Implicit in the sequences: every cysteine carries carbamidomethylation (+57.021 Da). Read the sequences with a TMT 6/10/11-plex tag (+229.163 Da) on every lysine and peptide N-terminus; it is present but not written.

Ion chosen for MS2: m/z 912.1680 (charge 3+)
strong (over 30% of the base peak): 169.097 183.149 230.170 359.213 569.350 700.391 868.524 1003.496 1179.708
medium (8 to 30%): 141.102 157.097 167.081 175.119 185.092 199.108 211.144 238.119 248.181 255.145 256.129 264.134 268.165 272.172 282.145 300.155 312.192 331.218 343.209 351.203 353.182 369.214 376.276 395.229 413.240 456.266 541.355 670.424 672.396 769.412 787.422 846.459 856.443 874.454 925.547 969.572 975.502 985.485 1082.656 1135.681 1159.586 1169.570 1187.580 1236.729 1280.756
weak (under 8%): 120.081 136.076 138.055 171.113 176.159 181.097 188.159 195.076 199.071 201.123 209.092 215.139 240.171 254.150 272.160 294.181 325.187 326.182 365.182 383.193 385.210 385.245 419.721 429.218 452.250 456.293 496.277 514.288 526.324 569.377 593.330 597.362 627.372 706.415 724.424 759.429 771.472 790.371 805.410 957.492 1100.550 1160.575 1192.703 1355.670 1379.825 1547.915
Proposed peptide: EPIMSSEPSPAVTPITPTTLIAPR, 0.99
PTMs: only the fixed ones
Molecular formula: C119[13C]4H205N28[15N]O38S
Bond coverage: 22 of 23
Precursor neutral mass: 2733.482 Da
Order taken from the database: P10-A11
Assigned peaks: internal-PA-CO = 141.102, internal-PS-CO = 157.097, internal-PS-H2O = 167.081, internal-PA = 169.097, internal-AV = 171.113, y1 = 175.119, internal-TP-H2O = 181.097, internal-PI-CO = 183.149, internal-PS = 185.092, internal-TP = 199.108, internal-VT = 201.123, internal-PI = 211.144, internal-IT = 215.139, intact tag = 230.170, internal-SPA-H2O = 238.119, internal-AVT-H2O = 254.150, y2-NH3 = 255.145, internal-SPA = 256.129, internal-PSP-H2O = 264.134, internal-PAV = 268.165, internal-AVT = 272.160, y2 = 272.172, internal-PSP = 282.145, internal-TPI-H2O = 294.181, internal-TPT = 300.155, internal-TPI = 312.192, y3-NH3 = 326.182, a1 = 331.218, y3 = 343.209, internal-PSPA = 353.182, b1 = 359.213, internal-PAVT = 369.214, internal-TPIT = 413.240, internal-PIMS = 429.218, internal-PSPAV = 452.250, b2 = 456.266, y4 = 456.293, internal-PTTLI = 526.324, a3 = 541.355, b3 = 569.350, y5 = 569.377, internal-PTTLIA = 597.362, y6 = 670.424, a4 = 672.396, b4 = 700.391, a5 = 759.429, b5-H2O = 769.412, y7 = 771.472, b5 = 787.422, a6 = 846.459, b6-H2O = 856.443, y8 = 868.524, b6 = 874.454, y9 = 969.572, a7 = 975.502, b7-H2O = 985.485, b7 = 1003.496, y10 = 1082.656, b8 = 1100.550, a9 = 1159.586, b9-H2O = 1169.570, y11 = 1179.708, b9 = 1187.580, y12 = 1280.756, b11 = 1355.670, y13 = 1379.825, y15 = 1547.915

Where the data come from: Organism: Rattus norvegicus. Sample conditions: material: whole brain. Cleavage enzyme: trypsin. Mass spectrometer Orbitrap Fusion, fragmentation HCD.